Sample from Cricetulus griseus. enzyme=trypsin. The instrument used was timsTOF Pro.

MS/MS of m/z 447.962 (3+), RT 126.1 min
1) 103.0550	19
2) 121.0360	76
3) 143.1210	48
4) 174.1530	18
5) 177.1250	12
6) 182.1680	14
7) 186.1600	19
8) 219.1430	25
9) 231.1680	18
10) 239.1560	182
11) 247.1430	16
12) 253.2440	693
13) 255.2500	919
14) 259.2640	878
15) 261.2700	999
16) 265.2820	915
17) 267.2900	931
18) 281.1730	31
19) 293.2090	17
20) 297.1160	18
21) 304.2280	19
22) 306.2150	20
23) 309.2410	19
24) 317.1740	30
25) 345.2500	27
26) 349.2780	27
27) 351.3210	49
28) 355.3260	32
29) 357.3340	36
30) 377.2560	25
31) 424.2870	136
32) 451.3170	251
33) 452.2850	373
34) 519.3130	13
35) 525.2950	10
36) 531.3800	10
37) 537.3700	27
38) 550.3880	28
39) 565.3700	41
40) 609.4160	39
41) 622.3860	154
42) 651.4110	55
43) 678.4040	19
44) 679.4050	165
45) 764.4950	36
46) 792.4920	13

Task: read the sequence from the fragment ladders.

Taking the precursor at m/z 447.962 with its charge of 3+, we get a neutral mass of 1340.864 Da.

From a start of one proton (1.007), the b ions read from the N-terminal end:
b1 452.2850: +451.2777 = F with the terminal +304.21
b2 565.3700: +113.0850 = L/I
b3 622.3860: +57.0160 = G
b4 679.4050: +57.0190 = G
b5 792.4920: +113.0870 = L/I
Interval from the last b ion to the full peptide (MH+ less H2O): 531.37 = possibly K(+304.21) + V (order not shown)

Combined: (tmtpro)-FLGGL[531.37 Da]. These steps give only the mass of each gap. Any L could be I.

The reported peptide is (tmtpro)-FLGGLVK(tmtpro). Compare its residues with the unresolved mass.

531.37: VK(tmtpro), 531.371 by calculation
The peptide's calculated mass is 1340.868 Da.

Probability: 99%
Peak assignments:
ion	m/z
a1	424.2870
y1	451.3170
b1	452.2850
a2	537.3700
y2	550.3880
b2	565.3700
b3	622.3860
a4	651.4110
b4	679.4050
a5	764.4950
b5	792.4920